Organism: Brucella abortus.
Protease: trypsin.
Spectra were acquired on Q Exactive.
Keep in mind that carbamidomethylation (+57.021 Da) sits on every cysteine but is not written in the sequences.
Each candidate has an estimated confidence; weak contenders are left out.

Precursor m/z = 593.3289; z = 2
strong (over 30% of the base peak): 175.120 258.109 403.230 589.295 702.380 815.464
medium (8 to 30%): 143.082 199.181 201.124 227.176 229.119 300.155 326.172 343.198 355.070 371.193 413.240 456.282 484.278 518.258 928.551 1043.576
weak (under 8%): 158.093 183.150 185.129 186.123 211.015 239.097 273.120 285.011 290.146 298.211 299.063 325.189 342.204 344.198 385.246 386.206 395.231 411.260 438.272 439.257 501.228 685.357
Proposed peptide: AADLLLADLDR (very high)
Modifications: none
Chemical formula: C51H88N14O18
Calculated monoisotopic mass: 1184.6401 Da
Bond coverage: 9 of 10
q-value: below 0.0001
Protein match: Adenylosuccinate lyase (purB, Q57DQ7)
Protein positions: 112-122
Species: Brucella abortus
Neutral mass: 1184.643 Da
Fragment ions: b2 at 143.082; y1-NH3 at 158.093; y1 at 175.120; int. LA at 185.129; int. LL-CO at 199.181; int. DL-CO at 201.124; int. LL at 227.176; int. DL at 229.119; b3 at 258.109; y2-NH3 at 273.120; y2 at 290.146; int. LLA at 298.211; int. ADL at 300.155; int. DLL at 342.204; a4 at 343.198; b4 at 371.193; y3-NH3 at 386.206; y3 at 403.230; int. ADLL at 413.240; a5 at 456.282; b5 at 484.278; y4-NH3 at 501.228; y4 at 518.258; y5 at 589.295; y6-NH3 at 685.357; y6 at 702.380; y7 at 815.464; y8 at 928.551; y9 at 1043.576